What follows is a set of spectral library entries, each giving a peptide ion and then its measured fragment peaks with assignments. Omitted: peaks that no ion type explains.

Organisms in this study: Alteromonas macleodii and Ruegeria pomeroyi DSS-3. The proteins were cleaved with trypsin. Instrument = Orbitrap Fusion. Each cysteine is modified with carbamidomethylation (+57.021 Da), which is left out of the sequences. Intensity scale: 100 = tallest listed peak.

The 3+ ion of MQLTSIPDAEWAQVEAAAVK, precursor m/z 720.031
159.092 100 W immonium
200.103 10 int. AQ
201.087 7 int. AE
201.123 7 int. SI
213.087 25 int. PD
242.150 7 int. QL
243.080 7 b2-NH3
246.181 13 y2
260.106 44 b2
284.124 22 int. PDA
317.218 15 y3
343.161 7 int. EAAA
373.190 14 b3
388.256 13 y4
399.229 6 y8-H2O^2+
413.166 29 int. PDAE
459.293 19 y5
588.336 31 y6
599.245 10 int. PDAEW
656.343 19 b6-H2O
674.354 15 b6
687.404 31 y7
815.463 31 y8
886.501 39 y9
1068.500 6 b10-H2O
1072.579 17 y10
Confidence: 99%

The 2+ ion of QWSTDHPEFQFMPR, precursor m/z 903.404
175.119 16 y1
255.145 12 y2-NH3
272.172 20 y2
287.150 17 a2
297.134 10 b2-H2O
315.145 7 b2
550.275 7 y4
600.237 18 b5-H2O
737.296 7 b6-H2O
738.283 12 b6-NH3
825.403 12 y6
894.398 18 precursor-H2O^2+
894.895 39 precursor-NH3^2+
1051.501 100 y8
1188.562 28 y9
1491.657 15 y12
Confidence: 99%

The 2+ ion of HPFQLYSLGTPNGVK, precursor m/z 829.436
212.103 11 int. PN
217.133 12 int. PF-CO
235.119 100 b2
245.128 11 int. PF
269.124 22 int. PNG
303.203 10 y3
364.176 64 b3-H2O
368.192 10 int. PNGV
373.187 22 int. PFQ
497.272 13 y5-NH3
514.299 52 y5
672.367 15 y7
820.432 34 precursor-H2O^2+
820.934 56 precursor-H2O^2+ 13C
872.485 16 y9
1126.567 14 b10-H2O
1276.697 12 y12
1423.755 13 y13
1424.767 15 y13 13C
Confidence: 99%

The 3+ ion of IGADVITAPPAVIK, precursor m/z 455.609
171.112 15 b2
260.197 14 y2
312.707 30 y6^2+
357.176 27 b4
496.315 16 y10-NH3^2+
527.355 43 y5
624.407 100 y6
695.440 12 y7
796.494 15 y8
Confidence: 99%

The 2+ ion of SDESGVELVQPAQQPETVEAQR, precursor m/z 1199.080
175.119 5 y1
332.109 4 b3
355.161 6 int. QPE
373.171 5 int. ESGV
374.214 9 y3
425.215 3 int. QPAQ
458.152 4 b5-H2O
476.165 4 b5
503.257 10 y4
547.237 4 a6
557.219 6 b6-H2O
575.230 9 b6
602.327 3 y5
686.261 8 b7-H2O
703.378 7 y6
704.274 11 b7
799.343 9 b8-H2O
817.357 15 b8
916.424 9 b9
929.469 36 y8
1044.483 4 b10
1057.527 10 y9
1185.591 5 y10
1256.629 4 y11
1336.659 4 y12-NH3
1353.674 100 y12
1463.728 7 y13-H2O
1464.710 19 y13-NH3
1481.734 36 y13
1580.806 17 y14
1693.878 8 y15
1822.931 7 y16
Confidence: 99%